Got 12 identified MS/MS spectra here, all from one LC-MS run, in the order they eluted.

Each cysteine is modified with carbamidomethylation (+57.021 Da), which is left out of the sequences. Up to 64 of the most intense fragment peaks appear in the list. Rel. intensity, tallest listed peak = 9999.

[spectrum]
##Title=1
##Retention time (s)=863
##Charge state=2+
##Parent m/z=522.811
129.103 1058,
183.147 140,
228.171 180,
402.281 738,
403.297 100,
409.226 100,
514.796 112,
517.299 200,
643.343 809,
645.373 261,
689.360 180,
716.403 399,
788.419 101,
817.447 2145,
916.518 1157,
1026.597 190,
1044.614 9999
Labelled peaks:
- 1044.614: precursor
- 817.447: y7
- 916.518: y8
- 129.103: y1-H2O
- 643.343: b6
- 402.281: y3
- 716.403: y6
- 645.373: y5
- 517.299: y4
- 228.171: b2
- 409.226: y7++
Peptide matches:
  KVTAQDVRK, confident, 99%
Backbone bonds with an ion: 6 of 8
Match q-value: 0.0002
Observed mass: 1043.607 Da
Stretches of unproven order: V7-K9

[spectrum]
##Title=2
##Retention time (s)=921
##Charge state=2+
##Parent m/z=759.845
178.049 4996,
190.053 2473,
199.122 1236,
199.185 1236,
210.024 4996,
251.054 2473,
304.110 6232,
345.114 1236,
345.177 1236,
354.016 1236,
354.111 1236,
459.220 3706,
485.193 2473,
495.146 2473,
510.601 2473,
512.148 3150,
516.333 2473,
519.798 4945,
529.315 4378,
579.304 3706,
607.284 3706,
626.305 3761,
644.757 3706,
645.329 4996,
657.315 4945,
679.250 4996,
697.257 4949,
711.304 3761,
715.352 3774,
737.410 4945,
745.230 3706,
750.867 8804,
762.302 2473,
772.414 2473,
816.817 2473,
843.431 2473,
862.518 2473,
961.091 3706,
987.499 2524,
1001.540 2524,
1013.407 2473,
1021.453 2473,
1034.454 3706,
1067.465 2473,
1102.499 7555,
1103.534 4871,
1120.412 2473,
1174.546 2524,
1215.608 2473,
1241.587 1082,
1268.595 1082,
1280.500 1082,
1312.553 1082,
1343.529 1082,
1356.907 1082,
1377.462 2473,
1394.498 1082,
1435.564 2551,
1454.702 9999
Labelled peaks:
- 1102.499: y10
- 529.315: y4
- 987.499: y9
- 190.053: b1
- 843.431: y7
- 1215.608: y11
Peptide matches:
  [+42.0106]-M[+15.9949]NLDGSAQDPEKR, probable, 90%
Backbone bonds with an ion: 6 of 12
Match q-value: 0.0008
Observed mass: 1517.675 Da
Stretches of unproven order: G5-S6, A7-D9, P10-R13

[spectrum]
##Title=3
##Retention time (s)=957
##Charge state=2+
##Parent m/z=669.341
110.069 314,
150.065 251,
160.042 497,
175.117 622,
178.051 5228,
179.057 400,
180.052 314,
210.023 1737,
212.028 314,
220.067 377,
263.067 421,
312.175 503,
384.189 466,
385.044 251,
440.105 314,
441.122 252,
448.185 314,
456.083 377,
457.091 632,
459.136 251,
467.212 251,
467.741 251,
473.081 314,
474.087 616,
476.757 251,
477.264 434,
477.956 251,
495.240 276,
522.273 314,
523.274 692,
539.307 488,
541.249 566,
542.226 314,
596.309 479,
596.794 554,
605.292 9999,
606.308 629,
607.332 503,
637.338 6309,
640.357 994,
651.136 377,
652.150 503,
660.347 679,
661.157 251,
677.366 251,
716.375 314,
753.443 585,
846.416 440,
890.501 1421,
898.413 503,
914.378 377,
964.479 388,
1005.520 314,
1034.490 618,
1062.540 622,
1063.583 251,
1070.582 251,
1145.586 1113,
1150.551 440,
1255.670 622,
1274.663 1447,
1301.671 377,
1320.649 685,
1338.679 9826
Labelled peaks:
- 605.292: y10++
- 637.338: precursor-CH4SO++
- 890.501: y7
- 1145.586: y10-CH4SO
- 640.357: y5
- 660.347: precursor-H2O++
- 175.117: y1
- 1062.540: y9
- 753.443: y6
- 312.175: y2
- 539.307: y4
- 384.189: b4-CH4SO
- 110.069: Imm-H
- 448.185: b4
- 522.273: y4-NH3
- 1005.520: y8
Peptide matches:
  KM[+15.9949]GDHLTNLHR, confident, 99%
Backbone bonds with an ion: 9 of 10
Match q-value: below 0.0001
Observed mass: 1336.667 Da
Stretches of unproven order: N8-L9

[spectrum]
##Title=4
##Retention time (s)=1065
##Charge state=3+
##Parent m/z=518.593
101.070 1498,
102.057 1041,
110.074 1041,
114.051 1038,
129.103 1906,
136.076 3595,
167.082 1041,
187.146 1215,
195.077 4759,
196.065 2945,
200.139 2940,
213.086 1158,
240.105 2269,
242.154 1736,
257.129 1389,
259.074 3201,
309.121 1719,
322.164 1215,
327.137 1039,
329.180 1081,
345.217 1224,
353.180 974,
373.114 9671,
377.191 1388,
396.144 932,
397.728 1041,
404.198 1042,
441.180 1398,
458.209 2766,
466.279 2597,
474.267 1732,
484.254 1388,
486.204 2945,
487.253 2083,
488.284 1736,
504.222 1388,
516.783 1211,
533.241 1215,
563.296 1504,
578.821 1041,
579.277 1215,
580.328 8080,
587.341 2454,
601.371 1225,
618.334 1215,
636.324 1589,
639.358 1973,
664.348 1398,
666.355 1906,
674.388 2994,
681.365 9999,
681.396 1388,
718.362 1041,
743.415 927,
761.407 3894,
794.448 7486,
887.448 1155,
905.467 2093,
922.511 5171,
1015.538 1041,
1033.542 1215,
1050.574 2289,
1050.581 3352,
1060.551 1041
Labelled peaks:
- 681.365: y5
- 373.114: b3-H2O
- 580.328: y4
- 794.448: y6
- 922.511: y7
- 136.076: Imm-Y
- 259.074: b2-H2O
- 486.204: b4-H2O
- 466.279: y3
- 1050.574: y8
- 905.467: y7-NH3
- 639.358: y10++
- 129.103: y1-H2O
- 563.296: y4-NH3
- 101.070: Imm-Q
- 664.348: y5-NH3
- 484.254: internal NIQQ
- 504.222: b4
- 1033.542: y8-NH3
- 516.783: y8-H2O++
- 213.086: b2-CH4SO
- 102.057: a1
- 397.728: y6++
Peptide matches:
  EM[+15.9949]NIQQLTNYRK, confident, 99%
Backbone bonds with an ion: 7 of 11
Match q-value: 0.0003
Observed mass: 1552.757 Da
Stretches of unproven order: E1-M2, N3-I4, Y10-K12

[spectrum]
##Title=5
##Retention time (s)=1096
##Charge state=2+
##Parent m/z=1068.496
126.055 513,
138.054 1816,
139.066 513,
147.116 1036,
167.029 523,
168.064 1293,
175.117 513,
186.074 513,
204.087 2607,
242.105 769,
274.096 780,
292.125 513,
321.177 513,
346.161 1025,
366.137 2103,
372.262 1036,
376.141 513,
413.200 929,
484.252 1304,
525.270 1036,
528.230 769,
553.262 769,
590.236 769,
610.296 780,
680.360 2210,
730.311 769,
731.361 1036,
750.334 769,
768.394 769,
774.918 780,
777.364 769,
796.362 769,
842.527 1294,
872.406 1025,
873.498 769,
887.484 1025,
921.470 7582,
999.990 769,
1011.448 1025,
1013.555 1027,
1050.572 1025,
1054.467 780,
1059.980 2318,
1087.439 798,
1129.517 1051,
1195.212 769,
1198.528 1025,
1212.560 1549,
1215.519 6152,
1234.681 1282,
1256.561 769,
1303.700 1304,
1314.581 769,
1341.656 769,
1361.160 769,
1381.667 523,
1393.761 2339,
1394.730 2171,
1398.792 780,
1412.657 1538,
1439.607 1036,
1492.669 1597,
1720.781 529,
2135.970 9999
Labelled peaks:
- 2135.970: precursor
- 921.470: y9
- 1215.519: b11
- 1059.980: precursor-NH3++
- 680.360: y6
- 1412.657: y13
- 525.270: y10++
- 1439.607: b14-NH3
- 553.262: b5
- 1341.656: y12
- 1720.781: y16
- 321.177: y3
Peptide matches:
  GVCVHGNAEYQPGSPVYSSK, probable, 90%
Backbone bonds with an ion: 8 of 19
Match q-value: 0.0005
Observed mass: 2134.977 Da
Stretches of unproven order: G1-V4, G6-N7, E9-Y10, P12-S14, P15-Y17, S18-K20

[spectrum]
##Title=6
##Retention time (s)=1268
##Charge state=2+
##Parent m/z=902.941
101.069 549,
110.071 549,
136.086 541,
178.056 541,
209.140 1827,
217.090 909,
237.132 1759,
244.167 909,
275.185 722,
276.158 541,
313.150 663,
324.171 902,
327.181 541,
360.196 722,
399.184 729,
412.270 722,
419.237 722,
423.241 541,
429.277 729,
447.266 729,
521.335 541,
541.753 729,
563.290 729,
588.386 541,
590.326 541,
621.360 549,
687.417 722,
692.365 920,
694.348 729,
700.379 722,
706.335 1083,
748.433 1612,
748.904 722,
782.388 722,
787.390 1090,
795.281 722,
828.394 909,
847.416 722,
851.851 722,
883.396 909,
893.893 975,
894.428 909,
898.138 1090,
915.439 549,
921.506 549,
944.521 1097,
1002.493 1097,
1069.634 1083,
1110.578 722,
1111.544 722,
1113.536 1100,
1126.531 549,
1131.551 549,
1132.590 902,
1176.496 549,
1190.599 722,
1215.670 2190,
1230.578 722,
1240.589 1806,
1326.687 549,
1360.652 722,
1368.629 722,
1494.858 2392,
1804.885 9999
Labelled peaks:
- 209.140: a2
- 1240.589: y12
- 237.132: b2
- 894.428: b8
- 324.171: b3
- 694.348: b6
- 419.237: b4-H2O
- 1111.544: y11
- 1368.629: y13
- 110.071: Imm-H
- 1126.531: b10-H2O
Peptide matches:
  HVSIQEAESYAESVGAK, probable, 90%
Backbone bonds with an ion: 6 of 16
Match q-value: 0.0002
Observed mass: 1803.867 Da
Stretches of unproven order: H1-V2, A7-E8, S9-K17

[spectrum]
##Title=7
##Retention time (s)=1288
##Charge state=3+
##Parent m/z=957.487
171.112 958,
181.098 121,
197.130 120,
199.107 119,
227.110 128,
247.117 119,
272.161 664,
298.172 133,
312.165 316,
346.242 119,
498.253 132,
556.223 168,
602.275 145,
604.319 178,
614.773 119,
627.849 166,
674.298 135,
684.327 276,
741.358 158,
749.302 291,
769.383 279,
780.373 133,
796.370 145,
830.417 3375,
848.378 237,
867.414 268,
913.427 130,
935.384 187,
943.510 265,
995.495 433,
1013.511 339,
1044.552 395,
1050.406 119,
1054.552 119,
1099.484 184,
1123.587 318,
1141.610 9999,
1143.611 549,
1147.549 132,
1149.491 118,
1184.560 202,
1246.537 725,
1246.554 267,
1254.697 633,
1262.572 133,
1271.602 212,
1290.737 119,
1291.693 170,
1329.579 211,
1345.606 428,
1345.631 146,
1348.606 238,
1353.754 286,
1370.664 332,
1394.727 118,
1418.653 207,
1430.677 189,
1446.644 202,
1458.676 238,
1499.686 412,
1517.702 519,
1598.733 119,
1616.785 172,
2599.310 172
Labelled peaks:
- 1141.610: y10
- 830.417: y7
- 171.112: b2
- 272.161: b3
- 1254.697: y11
- 1517.702: b14
- 995.495: b9-NH3
- 1499.686: b14-H2O
- 1044.552: y9
- 1370.664: b13
- 1123.587: y10-H2O
- 1353.754: y12
- 769.383: b7
- 943.510: y8
- 1271.602: b12
- 1184.560: b11
- 604.319: y5
- 1616.785: b15
- 2599.310: y23
- 556.223: internal PEEEA
- 627.849: y11++
- 741.358: internal PVDWKD
- 498.253: b9-NH3++
- 181.098: internal TP-H2O
- 197.130: internal PV
- 199.107: internal TP
- 346.242: y3
- 1598.733: b15-H2O
Peptide matches:
  VATPVDWKDGDSVM[+15.9949]VLPTIPEEEAKK, confident, 99%
Backbone bonds with an ion: 14 of 25
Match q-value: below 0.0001
Observed mass: 2869.439 Da
Stretches of unproven order: V1-A2, P4-W7, K8-D11, P20-E21, A24-K26

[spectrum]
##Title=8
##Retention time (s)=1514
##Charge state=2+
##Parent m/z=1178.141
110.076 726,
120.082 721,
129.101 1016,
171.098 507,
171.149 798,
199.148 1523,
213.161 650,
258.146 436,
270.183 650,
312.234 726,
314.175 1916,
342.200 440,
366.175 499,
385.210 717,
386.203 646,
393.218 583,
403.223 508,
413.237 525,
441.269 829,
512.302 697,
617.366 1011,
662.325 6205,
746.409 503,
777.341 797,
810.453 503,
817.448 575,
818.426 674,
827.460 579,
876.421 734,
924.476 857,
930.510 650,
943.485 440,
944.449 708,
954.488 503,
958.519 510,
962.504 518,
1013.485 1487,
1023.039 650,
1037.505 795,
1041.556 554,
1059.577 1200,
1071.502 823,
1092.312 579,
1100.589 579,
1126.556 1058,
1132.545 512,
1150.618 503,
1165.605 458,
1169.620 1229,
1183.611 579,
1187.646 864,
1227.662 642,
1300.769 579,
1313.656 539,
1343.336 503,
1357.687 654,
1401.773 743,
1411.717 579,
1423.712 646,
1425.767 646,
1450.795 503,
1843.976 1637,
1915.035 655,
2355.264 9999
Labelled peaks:
- 314.175: internal LEA
- 1843.976: y16
- 199.148: b2
- 1169.620: precursor-NH3++
- 1059.577: y9
- 129.101: y1-H2O
- 617.366: y5
- 1187.646: y10
- 441.269: b4
- 171.149: a2
- 1037.505: b10-H2O
- 1401.773: y12
- 312.234: b3
- 512.302: b5
- 1915.035: y17
- 930.510: y8
- 386.203: y3-NH3
- 1425.767: b13
- 1300.769: y11
- 817.448: y7
- 1041.556: y9-H2O
- 403.223: y3
- 746.409: y6
- 954.488: b9
- 1150.618: b11-H2O
- 258.146: y2-NH3
Peptide matches:
  VVLEAPDETTLKELAETLQQK, confident, 99%
Backbone bonds with an ion: 13 of 20
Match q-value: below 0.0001
Observed mass: 2354.267 Da
Stretches of unproven order: P6-T9, T17-L18, Q19-K21

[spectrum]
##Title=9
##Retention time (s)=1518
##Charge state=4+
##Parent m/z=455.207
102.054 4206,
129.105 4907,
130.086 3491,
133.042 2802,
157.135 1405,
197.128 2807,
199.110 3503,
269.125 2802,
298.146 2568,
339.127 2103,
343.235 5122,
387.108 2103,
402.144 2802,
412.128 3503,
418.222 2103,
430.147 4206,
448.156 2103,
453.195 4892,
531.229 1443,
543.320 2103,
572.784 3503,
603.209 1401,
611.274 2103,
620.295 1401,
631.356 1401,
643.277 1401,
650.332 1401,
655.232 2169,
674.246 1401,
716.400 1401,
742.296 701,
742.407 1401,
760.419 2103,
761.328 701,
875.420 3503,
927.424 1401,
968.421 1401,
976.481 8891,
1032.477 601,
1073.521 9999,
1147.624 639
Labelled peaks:
- 1073.521: y9
- 976.481: y8
- 343.235: y3
- 102.054: a1
- 430.147: b4-H2O
- 572.784: y10++
- 875.420: y7
- 130.086: y1-NH3
- 197.128: internal PV
- 133.042: Imm-C(cam)
- 448.156: b4
- 603.209: internal PTDEC
- 631.356: y5
- 674.246: b6
Peptide matches:
  EGTCPEAPTDECKPVK, probable, 90%
Backbone bonds with an ion: 7 of 15
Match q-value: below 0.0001
Observed mass: 1816.799 Da
Stretches of unproven order: E1-C4, P5-E6, D10-E11, C12-K13, P14-K16

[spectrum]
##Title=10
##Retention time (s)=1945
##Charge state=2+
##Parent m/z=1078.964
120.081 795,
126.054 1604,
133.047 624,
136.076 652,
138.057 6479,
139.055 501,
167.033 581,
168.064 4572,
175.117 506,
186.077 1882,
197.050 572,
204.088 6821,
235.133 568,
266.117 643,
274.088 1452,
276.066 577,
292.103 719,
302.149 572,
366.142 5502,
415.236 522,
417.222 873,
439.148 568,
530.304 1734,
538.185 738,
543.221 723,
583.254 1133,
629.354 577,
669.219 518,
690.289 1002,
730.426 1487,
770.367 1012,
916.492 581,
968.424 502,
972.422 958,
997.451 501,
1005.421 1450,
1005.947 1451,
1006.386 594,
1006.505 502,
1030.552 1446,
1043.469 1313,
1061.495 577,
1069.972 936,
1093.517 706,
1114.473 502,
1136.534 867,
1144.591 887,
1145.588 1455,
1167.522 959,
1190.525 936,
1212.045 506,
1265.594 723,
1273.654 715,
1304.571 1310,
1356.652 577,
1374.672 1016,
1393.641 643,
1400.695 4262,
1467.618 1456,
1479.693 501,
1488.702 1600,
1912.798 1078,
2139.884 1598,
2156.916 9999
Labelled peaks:
- 2156.916: precursor
- 1467.618: y12
- 1005.421: y17++
- 1043.469: y9
- 1304.571: y11
- 1912.798: y16
- 770.367: y6
- 690.289: b6
- 972.422: y8
- 1069.972: precursor-H2O++
- 1190.525: y10
- 120.081: Imm-F
- 136.076: Imm-Y
- 302.149: b3
- 415.236: b4
- 1114.473: b9
Peptide matches:
  FPGLCDYNFASDCRGSYK, confident, 99%
Backbone bonds with an ion: 10 of 17
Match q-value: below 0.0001
Observed mass: 2155.913 Da
Stretches of unproven order: C5-D6, S11-D12, C13-K18

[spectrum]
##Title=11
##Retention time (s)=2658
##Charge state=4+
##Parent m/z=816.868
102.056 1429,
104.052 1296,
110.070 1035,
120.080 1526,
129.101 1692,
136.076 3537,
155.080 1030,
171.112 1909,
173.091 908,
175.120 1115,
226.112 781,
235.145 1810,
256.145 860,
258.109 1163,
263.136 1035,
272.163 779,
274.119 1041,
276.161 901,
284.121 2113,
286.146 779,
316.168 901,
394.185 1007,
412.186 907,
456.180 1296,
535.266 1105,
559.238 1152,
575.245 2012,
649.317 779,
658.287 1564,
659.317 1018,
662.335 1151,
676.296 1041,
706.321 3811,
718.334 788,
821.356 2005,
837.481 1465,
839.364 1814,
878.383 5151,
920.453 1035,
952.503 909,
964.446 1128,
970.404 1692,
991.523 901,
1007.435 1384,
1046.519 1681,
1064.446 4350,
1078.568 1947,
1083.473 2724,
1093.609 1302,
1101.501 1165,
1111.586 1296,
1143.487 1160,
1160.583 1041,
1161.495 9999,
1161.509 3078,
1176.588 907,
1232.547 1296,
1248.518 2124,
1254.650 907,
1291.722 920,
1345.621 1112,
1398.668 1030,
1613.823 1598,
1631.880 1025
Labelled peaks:
- 1161.495: y11
- 878.383: y8
- 1064.446: y10
- 706.321: y6
- 136.076: Imm-Y
- 1083.473: b9-H2O
- 1248.518: y12
- 575.245: internal PGEQY
- 821.356: y7
- 235.145: a2
- 102.056: Imm-E
- 1007.435: y9
- 104.052: Imm-M
- 1232.547: b10
- 1101.501: b9
- 258.109: internal EQ
- 1143.487: y11-H2O
- 175.120: y1
- 1345.621: b11
- 535.266: y4
- 676.296: internal PGEQYT
- 263.136: b2
- 173.091: internal AT
- 412.186: internal PGEQ
- 649.317: y5
Peptide matches:
  VYPGEQYTYMLLATEEQSPGEGDGNCVTR, confident, 99%
Backbone bonds with an ion: 14 of 28
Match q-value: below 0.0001
Observed mass: 3263.443 Da
Stretches of unproven order: V1-Y2, P3-Y9, L12-Q17, C26-T28

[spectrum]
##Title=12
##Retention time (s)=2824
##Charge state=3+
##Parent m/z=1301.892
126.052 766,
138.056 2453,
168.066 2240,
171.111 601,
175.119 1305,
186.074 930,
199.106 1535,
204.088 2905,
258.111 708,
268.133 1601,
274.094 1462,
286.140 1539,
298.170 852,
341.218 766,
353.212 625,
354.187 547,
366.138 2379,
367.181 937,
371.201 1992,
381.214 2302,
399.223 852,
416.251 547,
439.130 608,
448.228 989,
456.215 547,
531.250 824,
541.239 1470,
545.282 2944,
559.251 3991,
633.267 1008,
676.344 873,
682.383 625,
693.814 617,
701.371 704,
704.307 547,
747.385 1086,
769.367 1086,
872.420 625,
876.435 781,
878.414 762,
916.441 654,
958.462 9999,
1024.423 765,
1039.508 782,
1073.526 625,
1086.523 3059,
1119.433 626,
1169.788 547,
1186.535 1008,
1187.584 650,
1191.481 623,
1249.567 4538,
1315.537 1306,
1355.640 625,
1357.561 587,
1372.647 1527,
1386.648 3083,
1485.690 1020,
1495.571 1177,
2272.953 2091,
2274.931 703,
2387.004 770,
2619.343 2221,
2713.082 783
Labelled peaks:
- 958.462: y8
- 1249.567: y10
- 559.251: b5
- 1386.648: y11
- 1086.523: y9
- 545.282: y4
- 381.214: b4-H2O
- 2272.953: y18
- 268.133: b3-H2O
- 286.140: b3
- 199.106: b2
- 541.239: b5-H2O
- 175.119: y1
- 633.267: internal PLFCD
- 448.228: y3
- 399.223: b4
- 2713.082: y21
- 2387.004: y19
- 701.371: y6
- 916.441: b8
- 693.814: y11++
- 171.111: a2
Peptide matches:
  TPSICPLFCDYYNPEGQCEWHYQPCGVPCLR, probable, 90%
Backbone bonds with an ion: 16 of 30
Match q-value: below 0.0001
Observed mass: 3902.654 Da
Stretches of unproven order: T1-P2, P6-F8, C9-D10, P14-W20, P24-C25, G26-V27, C29-L30

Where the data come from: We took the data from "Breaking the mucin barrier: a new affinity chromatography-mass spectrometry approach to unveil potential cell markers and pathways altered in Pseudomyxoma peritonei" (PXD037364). Species listed for the study: Homo sapiens and Trypanosoma cruzi cruzi. The digesting enzyme was trypsin. Measurements were performed with TripleTOF 6600 as the instrument.